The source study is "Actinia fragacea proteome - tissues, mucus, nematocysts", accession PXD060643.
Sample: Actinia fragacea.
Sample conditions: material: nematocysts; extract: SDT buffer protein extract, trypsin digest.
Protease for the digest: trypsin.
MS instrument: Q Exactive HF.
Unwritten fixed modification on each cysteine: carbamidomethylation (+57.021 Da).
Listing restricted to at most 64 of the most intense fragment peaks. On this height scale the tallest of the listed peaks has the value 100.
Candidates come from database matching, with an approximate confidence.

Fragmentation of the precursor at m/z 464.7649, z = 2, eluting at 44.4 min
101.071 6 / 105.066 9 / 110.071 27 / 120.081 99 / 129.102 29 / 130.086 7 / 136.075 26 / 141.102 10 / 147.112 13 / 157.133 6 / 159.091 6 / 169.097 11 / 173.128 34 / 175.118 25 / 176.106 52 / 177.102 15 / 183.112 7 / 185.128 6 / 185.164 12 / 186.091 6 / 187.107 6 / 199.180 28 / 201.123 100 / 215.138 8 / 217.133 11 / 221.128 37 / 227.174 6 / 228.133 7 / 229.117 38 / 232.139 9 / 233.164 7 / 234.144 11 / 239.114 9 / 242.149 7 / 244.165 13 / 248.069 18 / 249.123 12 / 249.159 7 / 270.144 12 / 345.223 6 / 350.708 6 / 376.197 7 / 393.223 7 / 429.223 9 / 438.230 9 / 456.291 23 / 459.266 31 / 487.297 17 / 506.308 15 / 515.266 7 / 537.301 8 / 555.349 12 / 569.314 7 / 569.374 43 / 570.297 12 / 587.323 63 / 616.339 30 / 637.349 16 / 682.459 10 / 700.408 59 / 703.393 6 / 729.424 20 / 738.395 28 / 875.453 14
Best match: DLIQNLGR
Probability correct: 99%
Mods: none | Molecular formula: C39H69N13O13 | Protein match: EH domain-binding protein 1-like isoform X1 (LOC116292830, A0A6P8HTM4) | Observed mass: 927.515 Da
Ion assignments: a2 at 201.12 | y5 at 587.32 | y6 at 700.41 | b2 at 229.12 | y4 at 459.27 | y1 at 175.12 | y5-NH3 at 570.30 | y2 at 232.14 | y3 at 345.22 | y6^2 at 350.71 | imm Q at 101.07
Likely also present: FTPATHTMLAFR, 3+, precursor 464.91. Ions: b2 at 249.12 | y3 at 393.22 | y4 at 506.31 | y5 at 637.35 | y6 at 738.40 | y7 at 875.45